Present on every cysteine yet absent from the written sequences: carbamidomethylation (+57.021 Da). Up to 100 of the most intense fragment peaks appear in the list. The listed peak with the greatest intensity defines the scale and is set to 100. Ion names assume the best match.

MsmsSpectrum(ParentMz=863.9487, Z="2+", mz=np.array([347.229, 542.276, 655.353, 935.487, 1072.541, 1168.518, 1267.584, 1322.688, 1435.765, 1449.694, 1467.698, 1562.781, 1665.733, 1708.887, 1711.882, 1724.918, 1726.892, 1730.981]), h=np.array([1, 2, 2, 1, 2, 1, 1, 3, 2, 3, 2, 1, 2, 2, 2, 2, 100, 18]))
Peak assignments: 347.23 y3, 542.28 b4, 655.35 b5, 935.49 y8, 1072.54 y9, 1168.52 b9, 1267.58 b10, 1322.69 y11, 1435.77 y12, 1449.69 b12-H2O, 1467.70 b12, 1562.78 b13-H2O, 1726.89 p
Potential peptides:
- YQLHLHESCVLSLK: 0.99
Mods: only the fixed ones
Theoretical neutral mass: 1725.8872 Da
Explained intensity: 83%
Backbone bonds with an ion: 9 of 13
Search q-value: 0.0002
Order not shown by the fragments: Y1-Q2, E7-C9, L13-K14

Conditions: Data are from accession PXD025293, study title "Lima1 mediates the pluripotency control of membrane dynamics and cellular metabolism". Sample species: Mus musculus. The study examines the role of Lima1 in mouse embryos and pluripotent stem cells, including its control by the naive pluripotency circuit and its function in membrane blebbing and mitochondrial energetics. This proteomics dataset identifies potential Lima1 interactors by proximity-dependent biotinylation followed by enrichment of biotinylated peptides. Proximity-biotinylated lysates (1 mg) digested with LysC/trypsin; biotinylated peptides enriched with anti-biotin antibody beads; C18 Stage tips; nanoElute C18 90 min gradient; timsTOF Pro positive mode PASEF. Sample details: treatment: proximity-dependent biotinylation of Lima1 interactors; extract: anti-biotin antibody enrichment of biotinylated peptides. The digest was prepared with trypsin. Acquisition was done on timsTOF Pro. Where isotope peaks gave a fragment's charge, it was converted to its singly charged m/z.